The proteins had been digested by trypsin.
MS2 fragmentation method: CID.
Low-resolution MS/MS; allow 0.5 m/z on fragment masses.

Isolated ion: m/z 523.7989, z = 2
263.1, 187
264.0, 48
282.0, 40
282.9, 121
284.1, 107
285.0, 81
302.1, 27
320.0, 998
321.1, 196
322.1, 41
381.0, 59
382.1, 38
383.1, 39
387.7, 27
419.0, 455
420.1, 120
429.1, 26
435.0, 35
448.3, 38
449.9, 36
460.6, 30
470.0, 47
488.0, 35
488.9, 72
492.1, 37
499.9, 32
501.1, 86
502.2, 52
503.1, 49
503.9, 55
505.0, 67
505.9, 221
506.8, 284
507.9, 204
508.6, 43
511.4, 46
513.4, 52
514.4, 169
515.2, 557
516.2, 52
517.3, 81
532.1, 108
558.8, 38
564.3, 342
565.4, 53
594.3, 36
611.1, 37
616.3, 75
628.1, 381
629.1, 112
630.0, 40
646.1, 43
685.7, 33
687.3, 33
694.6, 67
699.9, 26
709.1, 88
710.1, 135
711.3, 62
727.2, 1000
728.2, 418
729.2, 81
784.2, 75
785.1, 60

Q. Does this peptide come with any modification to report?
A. No.

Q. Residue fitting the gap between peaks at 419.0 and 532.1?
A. Gap of 113.1 observed, consistent with residue mass 113.1 for leucine or isoleucine (L/I).

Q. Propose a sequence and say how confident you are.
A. VLSTNLVGPF
How sure: 95%
Runners-up: n/a

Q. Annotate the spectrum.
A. 263.1 y2 | 320.0 y3 | 419.0 y4 | 532.1 y5 | 646.1 y6 | 628.1 b6 | 727.2 b7 | 784.2 b8 | 282.0 b3-H2O | 383.1 b4-H2O | 611.1 b6-NH3 | 710.1 b7-NH3 | 420.1 y4 isotope | 629.1 b6 isotope | 728.2 b7 isotope

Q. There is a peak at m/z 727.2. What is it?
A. m/z 727.2 is identified as b7, representing the first 7 residues (VLSTNLV), charge 1+.

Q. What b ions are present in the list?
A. b6, b7 and b8.

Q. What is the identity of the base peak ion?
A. The peak at m/z 727.2 comes from b7, that is, the first 7 residues (VLSTNLV), charge 1+.